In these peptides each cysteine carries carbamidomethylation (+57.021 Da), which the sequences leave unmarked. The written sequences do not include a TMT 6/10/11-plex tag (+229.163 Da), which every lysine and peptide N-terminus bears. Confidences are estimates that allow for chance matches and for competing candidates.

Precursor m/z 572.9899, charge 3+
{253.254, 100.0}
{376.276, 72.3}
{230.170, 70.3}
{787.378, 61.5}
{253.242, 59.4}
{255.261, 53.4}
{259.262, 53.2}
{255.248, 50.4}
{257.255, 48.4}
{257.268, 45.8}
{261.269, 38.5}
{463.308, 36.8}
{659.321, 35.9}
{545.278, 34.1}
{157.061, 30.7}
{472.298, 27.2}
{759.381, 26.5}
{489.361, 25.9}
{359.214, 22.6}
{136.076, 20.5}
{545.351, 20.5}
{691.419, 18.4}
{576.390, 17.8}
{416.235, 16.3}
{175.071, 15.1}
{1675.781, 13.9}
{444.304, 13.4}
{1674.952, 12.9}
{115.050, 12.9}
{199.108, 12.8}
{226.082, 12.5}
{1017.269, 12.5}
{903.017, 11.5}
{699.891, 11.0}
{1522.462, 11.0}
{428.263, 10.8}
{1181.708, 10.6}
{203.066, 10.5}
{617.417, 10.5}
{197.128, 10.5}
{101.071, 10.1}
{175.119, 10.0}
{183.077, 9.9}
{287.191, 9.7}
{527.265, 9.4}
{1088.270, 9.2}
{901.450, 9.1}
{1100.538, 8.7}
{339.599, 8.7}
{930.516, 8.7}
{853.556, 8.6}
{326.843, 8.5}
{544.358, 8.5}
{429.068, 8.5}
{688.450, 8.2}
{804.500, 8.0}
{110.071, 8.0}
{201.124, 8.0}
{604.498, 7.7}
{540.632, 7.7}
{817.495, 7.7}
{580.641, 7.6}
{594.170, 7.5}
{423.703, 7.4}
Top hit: GEENQIEAQIK
Certainty: very high
Could also be: n/a
Molecular formula: C68[13C]8H127N17[15N]2O25
Theoretical neutral mass: 1715.9460 Da
Matched intensity: 29%
Backbone bonds with an ion: 10 of 10
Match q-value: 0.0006
Protein's organism: Mytilus galloprovincialis
Precursor neutral mass: 1715.948 Da
Order not shown by the fragments: none
Identified fragments: {"376.276": "y1", "489.361": "y2", "617.417": "y3", "688.450": "y4", "817.495": "y5", "287.191": "b1", "416.235": "b2", "545.278": "b3", "659.321": "b4", "787.378": "b5", "1100.538": "b8", "527.265": "b3-H2O", "759.381": "a5", "101.071": "imm Q", "230.170": "whole tag"}

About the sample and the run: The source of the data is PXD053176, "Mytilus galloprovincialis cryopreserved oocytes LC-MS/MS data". In terms of species, the sample is from Mytilus galloprovincialis. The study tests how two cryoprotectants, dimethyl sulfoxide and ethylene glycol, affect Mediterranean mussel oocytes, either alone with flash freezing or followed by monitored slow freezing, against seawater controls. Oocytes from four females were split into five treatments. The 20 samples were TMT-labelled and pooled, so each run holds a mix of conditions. Conditions of this sample: material: oocytes; multiplexed conditions: seawater control, DMSO 1.5 M, ethylene glycol 1.5 M, each cryoprotectant with flash freezing or monitored slow freezing; fraction: 2. Proteins were subjected to digestion with trypsin. Instrument: LTQ Orbitrap Elite.